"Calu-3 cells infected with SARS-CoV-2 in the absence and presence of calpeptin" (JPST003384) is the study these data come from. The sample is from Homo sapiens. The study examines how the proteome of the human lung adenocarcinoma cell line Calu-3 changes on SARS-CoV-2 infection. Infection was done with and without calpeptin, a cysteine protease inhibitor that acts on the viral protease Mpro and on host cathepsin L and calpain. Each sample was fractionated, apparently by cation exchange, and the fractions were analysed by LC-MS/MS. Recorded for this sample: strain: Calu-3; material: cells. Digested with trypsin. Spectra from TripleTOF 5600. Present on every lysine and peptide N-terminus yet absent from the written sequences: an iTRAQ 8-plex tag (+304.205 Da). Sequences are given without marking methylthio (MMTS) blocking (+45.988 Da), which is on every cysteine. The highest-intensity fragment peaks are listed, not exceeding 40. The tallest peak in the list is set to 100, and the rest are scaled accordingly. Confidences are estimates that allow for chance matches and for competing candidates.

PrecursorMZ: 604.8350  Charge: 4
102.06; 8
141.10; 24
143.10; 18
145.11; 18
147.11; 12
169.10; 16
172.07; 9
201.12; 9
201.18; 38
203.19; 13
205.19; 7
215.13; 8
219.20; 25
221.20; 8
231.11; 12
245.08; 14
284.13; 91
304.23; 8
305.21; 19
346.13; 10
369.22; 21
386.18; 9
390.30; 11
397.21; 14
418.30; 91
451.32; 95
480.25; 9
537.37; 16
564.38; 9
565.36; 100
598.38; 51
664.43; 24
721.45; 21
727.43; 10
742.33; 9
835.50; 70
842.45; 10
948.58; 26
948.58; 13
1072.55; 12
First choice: LFVGNLPADITEDEFK
Certainty: 0.99
PTMs: only the fixed ones
Chemical formula: C97[13C]14H174N24[15N]2O33
Calculated mass: 2415.3147 Da
Error: -1.6 ppm
Bond coverage: 11 of 15
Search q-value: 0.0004
Organism: Homo sapiens
Marked peaks: b2 565.36 | y1 451.32 | b1 418.30 | b5 835.50 | y2 598.38 | b3 664.43 | b4 721.45 | cleaved tag 305.21 | a2 537.37 | b6 948.58 | y6 1072.55 | a1 390.30 | y3 727.43 | y4 842.45 | int(GN) 172.07